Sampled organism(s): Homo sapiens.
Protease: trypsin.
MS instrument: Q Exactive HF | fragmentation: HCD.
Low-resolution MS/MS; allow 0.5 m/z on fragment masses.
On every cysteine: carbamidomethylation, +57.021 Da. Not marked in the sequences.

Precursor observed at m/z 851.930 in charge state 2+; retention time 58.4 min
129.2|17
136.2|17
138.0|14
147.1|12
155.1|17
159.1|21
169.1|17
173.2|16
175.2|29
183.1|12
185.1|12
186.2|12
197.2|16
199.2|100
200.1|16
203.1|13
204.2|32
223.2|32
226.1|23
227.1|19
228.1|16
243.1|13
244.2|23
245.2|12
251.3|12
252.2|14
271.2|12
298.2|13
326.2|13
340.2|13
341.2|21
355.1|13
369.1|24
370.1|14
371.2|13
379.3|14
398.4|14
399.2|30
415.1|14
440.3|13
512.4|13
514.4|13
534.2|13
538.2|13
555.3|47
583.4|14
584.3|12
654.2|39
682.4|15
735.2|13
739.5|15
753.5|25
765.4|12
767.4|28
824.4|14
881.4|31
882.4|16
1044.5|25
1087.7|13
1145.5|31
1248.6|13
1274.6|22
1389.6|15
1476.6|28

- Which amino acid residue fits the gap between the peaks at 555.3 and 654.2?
  The peaks are 98.9 apart, matching valine (V) with residue mass 99.1.

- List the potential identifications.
  LISDETYNIVWGHR
Estimated confidence: 99%
Other candidates: n/a

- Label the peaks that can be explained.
  199.2 → a2
555.3 → y4
654.2 → y5
881.4 → y7
1145.5 → y9
175.2 → y1
767.4 → y6
1476.6 → y12
1044.5 → y8
369.1 → y3
1274.6 → y10
159.1 → immonium W
227.1 → b2
136.2 → immonium Y
882.4 → y7 13C
1389.6 → y11
538.2 → y4-NH3

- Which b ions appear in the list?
  b2.